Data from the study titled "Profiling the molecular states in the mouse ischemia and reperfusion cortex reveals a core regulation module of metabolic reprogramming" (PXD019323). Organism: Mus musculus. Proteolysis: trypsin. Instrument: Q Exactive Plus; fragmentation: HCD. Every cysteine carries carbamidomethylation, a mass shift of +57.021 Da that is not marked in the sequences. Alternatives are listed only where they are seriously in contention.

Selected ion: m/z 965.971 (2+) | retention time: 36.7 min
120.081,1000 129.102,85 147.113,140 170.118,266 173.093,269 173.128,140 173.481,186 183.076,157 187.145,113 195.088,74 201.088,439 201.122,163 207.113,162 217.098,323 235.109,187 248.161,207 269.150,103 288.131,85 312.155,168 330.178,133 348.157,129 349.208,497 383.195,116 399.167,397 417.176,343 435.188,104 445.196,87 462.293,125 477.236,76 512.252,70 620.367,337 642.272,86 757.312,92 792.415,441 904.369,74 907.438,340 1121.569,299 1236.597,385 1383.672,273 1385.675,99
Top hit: EAFSLFDK[+86.0368]DGDGTITTK - 90%
Elemental formula: C85H131N19O32
Precursor neutral mass: 1929.927 Da
Annotated peaks:
147.113  y1
248.161  y2
349.208  y3
462.293  y4
620.367  y6
792.415  y8
907.438  y9
1121.569  y10
1236.597  y11
1383.672  y12
201.088  b2
348.157  b3
435.188  b4
129.102  y1-H2O
183.076  b2-H2O
417.176  b4-H2O
173.093  a2
173.128  int. SL-CO
201.122  int. SL
207.113  int. FS-CO
217.098  int. FS-H2O
235.109  int. FS
445.196  int. DK[+86.0368]D
477.236  int. FDK[+86.0368]
120.081  imm F